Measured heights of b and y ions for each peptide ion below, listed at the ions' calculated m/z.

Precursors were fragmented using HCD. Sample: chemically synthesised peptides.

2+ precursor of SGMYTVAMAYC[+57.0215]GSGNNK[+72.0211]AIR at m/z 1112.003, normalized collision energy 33
175.119;900 y1
276.101;563 b3
288.203;334 y2
359.240;248 y3
439.165;210 b4
710.318;177 b7
844.464;426 y7
931.496;256 y8
988.517;999 y9

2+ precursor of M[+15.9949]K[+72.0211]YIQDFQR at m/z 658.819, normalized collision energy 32
175.119;477 y1
303.178;124 y2
347.169;28 y5(2+)
348.159;581 b2
403.711;45 y6(2+)
434.199;6 b6(2+)
450.246;405 y3
511.222;445 b3
565.273;331 y4
585.301;22 y8(2+)
624.306;59 b4
693.331;643 y5
806.416;816 y6
867.392;5 b6
969.479;999 y7
1014.460;5 b7
1169.595;148 y8

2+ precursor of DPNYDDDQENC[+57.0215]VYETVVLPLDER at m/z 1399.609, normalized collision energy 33
175.119;201 y1
213.087;110 b2
304.162;819 y2
327.130;121 b3
490.193;113 b4
629.325;999 y5
742.409;516 y6
841.478;277 y7
940.546;116 y8
1041.594;129 y9
1170.636;137 y10
1333.700;198 y11

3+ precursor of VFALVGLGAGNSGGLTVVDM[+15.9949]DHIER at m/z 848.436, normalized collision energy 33
175.119;495 y1
247.144;736 b2
304.162;89 y2
318.181;999 b3
417.246;258 y3
431.265;396 b4
554.305;363 y4
669.331;95 y5
816.367;111 y6
858.404;111 y16(2+)
922.434;133 y18(2+)
931.394;325 y7
1030.462;393 y8
1129.531;225 y9
1230.578;427 y10
1457.705;174 y13
1544.737;130 y14

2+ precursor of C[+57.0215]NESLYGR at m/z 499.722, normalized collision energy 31
175.119;999 y1
232.140;406 y2
275.081;400 b2
395.204;654 y3
404.123;126 b3
419.706;19 y7(2+)
491.155;35 b4
508.288;329 y4
595.320;679 y5
604.240;16 b5
724.362;591 y6
838.405;136 y7

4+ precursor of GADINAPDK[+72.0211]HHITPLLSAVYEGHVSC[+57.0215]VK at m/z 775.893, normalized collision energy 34
129.066;276 b2
147.113;119 y1
244.093;999 b3
246.181;64 y2
357.177;109 b4
393.700;79 y7(2+)
471.220;54 b5
493.244;14 y4
542.257;114 b6
716.374;36 y19(3+)
721.855;15 b13(2+)
729.380;218 b20(3+)
754.337;20 b8
786.393;218 y7
821.421;18 y21(3+)
826.923;27 b15(2+)
877.451;17 y23(3+)
962.500;54 b18(2+)
985.487;32 b27(3+)
991.503;76 y26(3+)

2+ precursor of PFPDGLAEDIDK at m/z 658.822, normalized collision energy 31
147.113;320 y1
245.128;582 b2
262.140;141 y2
342.181;41 b3
402.211;7 y7(2+)
457.208;13 b4
490.251;104 y4
514.230;8 b5
536.761;520 y10(2+)
610.296;95 y11(2+)
619.293;116 y5
627.314;19 b6
690.330;215 y6
698.351;13 b7
803.415;18 y7
860.436;241 y8
942.420;4 b9
975.463;207 y9
1055.504;45 b10
1072.516;999 y10
1219.584;60 y11